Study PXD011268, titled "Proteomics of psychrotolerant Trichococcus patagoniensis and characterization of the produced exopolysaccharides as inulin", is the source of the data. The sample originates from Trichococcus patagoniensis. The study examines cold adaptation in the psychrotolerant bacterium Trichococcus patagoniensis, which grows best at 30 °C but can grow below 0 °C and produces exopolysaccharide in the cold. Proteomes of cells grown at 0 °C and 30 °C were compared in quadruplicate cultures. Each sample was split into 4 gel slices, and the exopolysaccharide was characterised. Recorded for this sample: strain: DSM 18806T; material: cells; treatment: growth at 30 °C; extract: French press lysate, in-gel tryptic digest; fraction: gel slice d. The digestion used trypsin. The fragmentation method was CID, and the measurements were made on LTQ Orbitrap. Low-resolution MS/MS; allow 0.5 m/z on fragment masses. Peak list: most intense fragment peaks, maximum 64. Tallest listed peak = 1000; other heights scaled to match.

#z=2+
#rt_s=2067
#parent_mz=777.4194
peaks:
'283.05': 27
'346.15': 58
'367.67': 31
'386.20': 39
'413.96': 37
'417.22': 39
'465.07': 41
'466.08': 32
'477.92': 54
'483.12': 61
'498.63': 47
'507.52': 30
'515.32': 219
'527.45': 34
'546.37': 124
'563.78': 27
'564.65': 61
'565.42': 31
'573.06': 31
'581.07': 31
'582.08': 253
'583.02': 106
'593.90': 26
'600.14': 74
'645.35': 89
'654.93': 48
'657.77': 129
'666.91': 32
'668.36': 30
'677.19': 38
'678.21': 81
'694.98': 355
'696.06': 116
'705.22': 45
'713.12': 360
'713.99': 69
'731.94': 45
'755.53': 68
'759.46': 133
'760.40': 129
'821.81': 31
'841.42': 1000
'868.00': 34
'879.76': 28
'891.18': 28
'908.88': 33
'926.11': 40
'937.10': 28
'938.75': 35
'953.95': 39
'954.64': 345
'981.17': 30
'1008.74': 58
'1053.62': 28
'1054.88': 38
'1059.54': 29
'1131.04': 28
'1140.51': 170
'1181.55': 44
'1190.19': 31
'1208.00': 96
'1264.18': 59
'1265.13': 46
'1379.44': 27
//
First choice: ENGISVLPVVEAGNR 0.99
Elemental formula: C66H112N20O23 | Calculated mass: 1552.8209 Da | Precursor mass error: +2.1 ppm | Matched intensity: 51% | Bonds covered: 8 of 14 | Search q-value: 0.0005 | From protein: Acetoin utilization protein AcuB (C8U37_106104, A0A2T5IMC1) | Residues: 103-117 | Precursor neutral mass: 1552.824 Da | Order not fixed by the main ion series: E1-I4, P8-V9, G13-R15
Marked peaks:
ion	m/z
y3+	346.15
y4+	417.22
y5+	546.37
y6+	645.35
y8+	841.42
y9+	954.64
y9++	477.92
y10+	1053.62
y10++	527.45
y11+	1140.51
b6+	600.14
b3-H2O+	283.05
b5-H2O+	483.12
b6-H2O+	582.08
a4+	386.20
y14++ or b7+	713.12
b6-H2O+ 13C	583.02